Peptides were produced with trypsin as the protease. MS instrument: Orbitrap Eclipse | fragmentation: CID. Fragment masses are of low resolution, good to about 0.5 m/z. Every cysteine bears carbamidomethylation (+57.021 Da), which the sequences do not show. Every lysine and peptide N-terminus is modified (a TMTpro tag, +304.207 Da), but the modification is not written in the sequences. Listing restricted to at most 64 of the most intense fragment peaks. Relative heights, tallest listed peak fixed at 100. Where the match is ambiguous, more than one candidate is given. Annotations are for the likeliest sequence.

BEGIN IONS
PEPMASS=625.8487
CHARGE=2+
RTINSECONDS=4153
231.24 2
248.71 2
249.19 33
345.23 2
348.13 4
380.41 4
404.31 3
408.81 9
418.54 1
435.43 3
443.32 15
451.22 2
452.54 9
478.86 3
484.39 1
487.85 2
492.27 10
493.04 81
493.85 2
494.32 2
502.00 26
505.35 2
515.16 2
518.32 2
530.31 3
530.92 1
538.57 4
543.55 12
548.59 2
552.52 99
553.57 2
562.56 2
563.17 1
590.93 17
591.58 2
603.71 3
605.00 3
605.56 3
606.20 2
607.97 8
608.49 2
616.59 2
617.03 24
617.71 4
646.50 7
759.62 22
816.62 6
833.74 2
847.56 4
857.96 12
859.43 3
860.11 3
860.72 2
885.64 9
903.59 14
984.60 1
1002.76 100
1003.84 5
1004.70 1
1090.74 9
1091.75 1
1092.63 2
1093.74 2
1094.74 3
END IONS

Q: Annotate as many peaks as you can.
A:
y_2 249.19
y_4 435.43
y_5 492.27
y_6 605.56
y_8 847.56
b_1 404.31
b_3 646.50
b_4 759.62
b_5 816.62
b_6 903.59
b_7 1002.76
b_6-H2O 885.64
precursor-H2O++ 617.03
b_7 13C 1003.84

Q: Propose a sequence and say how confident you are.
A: VNQIGSVTE [99%]

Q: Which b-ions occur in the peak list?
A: b1, b3, b4, b5, b6 and b7.